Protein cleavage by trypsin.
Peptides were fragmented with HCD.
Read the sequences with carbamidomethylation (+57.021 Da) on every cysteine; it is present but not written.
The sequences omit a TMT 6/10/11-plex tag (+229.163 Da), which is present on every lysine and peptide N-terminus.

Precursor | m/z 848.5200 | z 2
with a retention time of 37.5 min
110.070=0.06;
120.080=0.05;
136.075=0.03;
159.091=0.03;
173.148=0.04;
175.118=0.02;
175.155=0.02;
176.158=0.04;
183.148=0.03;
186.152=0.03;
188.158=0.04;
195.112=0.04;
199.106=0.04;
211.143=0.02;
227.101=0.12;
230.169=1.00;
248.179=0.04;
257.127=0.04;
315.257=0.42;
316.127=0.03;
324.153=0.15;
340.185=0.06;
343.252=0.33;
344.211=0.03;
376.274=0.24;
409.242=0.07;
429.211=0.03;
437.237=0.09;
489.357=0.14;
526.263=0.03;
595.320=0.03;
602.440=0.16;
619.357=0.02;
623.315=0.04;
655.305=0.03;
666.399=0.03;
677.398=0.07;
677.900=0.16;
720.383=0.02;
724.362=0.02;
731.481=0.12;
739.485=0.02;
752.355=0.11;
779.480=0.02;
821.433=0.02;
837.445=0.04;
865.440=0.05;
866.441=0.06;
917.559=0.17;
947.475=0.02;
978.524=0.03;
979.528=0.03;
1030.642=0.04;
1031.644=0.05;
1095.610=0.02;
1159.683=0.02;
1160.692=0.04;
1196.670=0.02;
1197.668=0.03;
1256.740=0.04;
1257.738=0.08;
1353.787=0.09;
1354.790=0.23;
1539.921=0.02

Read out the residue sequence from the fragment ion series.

Taking the precursor at m/z 848.5200 with its charge of 2+, we get a neutral mass of 1695.025 Da.

The y ions, taken from the C-terminus, build up from water plus a proton (19.018):
y1 376.274: +357.256 = K(+229.16)
y2 489.357: +113.083 = L/I
y3 602.440: +113.083 = L/I
y4 731.481: +129.041 = E
y5 917.559: +186.078 = W
y6 1030.642: +113.083 = L/I
y7 1159.683: +129.041 = E
y8 1256.740: +97.057 = P
y9 1353.787: +97.047 = P
MH+ - last y ion: 342.25 = L/I with the terminal +229.16

From the N-terminus, the b series, with one proton (1.007) as its origin:
b1 343.252: +342.245 = L/I with the terminal +229.16
b 666.399: +323.147 = a gap that may be H + W (this step gives no order)
b 779.480: +113.081 = L/I

Spectrum assigned to IPPEIWELLK (calc. 1695.038 Da). Note that the steps do not separate L from I.

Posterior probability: 99%
Peak annotations:
immonium W 159.091
whole tag 230.169
a1 315.257
PPE internal 324.153
PEI internal 340.185
b1 343.252
y1 376.274
EIW internal 429.211
PPEI internal 437.237
y2 489.357
PEIW internal 526.263
y3 602.440
PPEIW internal 623.315
PEIWE internal 655.305
b4 666.399
y9 2+ 677.398
y4 731.481
PPEIWE internal 752.355
b5 779.480
y5 917.559
y6 1030.642
y7 1159.683
y8 1256.740
y9 1353.787